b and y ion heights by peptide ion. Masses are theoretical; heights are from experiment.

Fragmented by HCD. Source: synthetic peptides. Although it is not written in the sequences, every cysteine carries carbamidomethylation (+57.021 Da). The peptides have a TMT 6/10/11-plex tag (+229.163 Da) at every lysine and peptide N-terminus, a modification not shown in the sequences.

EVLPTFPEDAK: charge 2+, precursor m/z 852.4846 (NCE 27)
359.213[23] (b_1)|376.276[12] (y_1)|
394.721[1] (y_5^2+)|447.313[44] (y_2)|
458.281[44] (b_2)|562.340[7] (y_3)|
567.306[4] (y_8^2+)|571.365[100] (b_3)|
623.848[3] (y_9^2+)|668.418[3] (b_4)|
691.382[1] (y_4)|769.466[7] (b_5)|
788.435[36] (y_5)|916.534[16] (b_6)|
935.504[6] (y_6)|1036.551[4] (y_7)|
1133.604[62] (y_8)|1142.630[2] (b_8)|
1246.688[10] (y_9)|1257.656[11] (b_9)|
1328.694[1] (b_10)|1345.756[5] (y_10)

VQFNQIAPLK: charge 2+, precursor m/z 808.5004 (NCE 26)
329.239[40] (b_1)|376.276[32] (y_1)|
457.297[25] (b_2)|586.413[100] (y_3)|
604.366[15] (b_3)|644.385[3] (y_9^2+)|
657.450[61] (y_4)|718.409[15] (b_4)|
770.534[19] (y_5)|846.467[32] (b_5)|
898.592[10] (y_6)|959.551[50] (b_6)|
1012.635[18] (y_7)|1030.588[71] (b_7)|
1159.704[16] (y_8)|1240.725[14] (b_9)|
1287.762[28] (y_9)

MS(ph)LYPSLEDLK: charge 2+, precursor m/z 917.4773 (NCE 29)
361.211[24] (b_1)|376.276[27] (y_1)|
489.360[65] (y_2)|515.803[3] (y_7^2+)|
528.209[12] (b_2)|604.387[14] (y_3)|
641.293[9] (b_3)|733.429[9] (y_4)|
804.356[62] (b_4)|846.513[7] (y_5)|
933.545[4] (y_6)|1030.598[100] (y_7)|
1193.661[24] (y_8)|1230.568[5] (b_8)|
1306.746[20] (y_9)|1345.595[15] (b_9)

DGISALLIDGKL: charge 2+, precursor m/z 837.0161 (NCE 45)
345.197[80] (b_1)|402.219[100] (b_2)|
489.360[9] (y_2)|515.303[50] (b_3)|
546.381[63] (y_3)|602.335[75] (b_4)|
661.408[19] (y_4)|673.372[83] (b_5)|
774.492[10] (y_5)|786.456[51] (b_6)|
887.576[7] (y_6)|899.540[17] (b_7)|
1000.660[2] (y_7)|1012.624[2] (b_8)|
1071.698[1] (y_8)|1127.651[5] (b_9)|
1158.729[2] (y_9)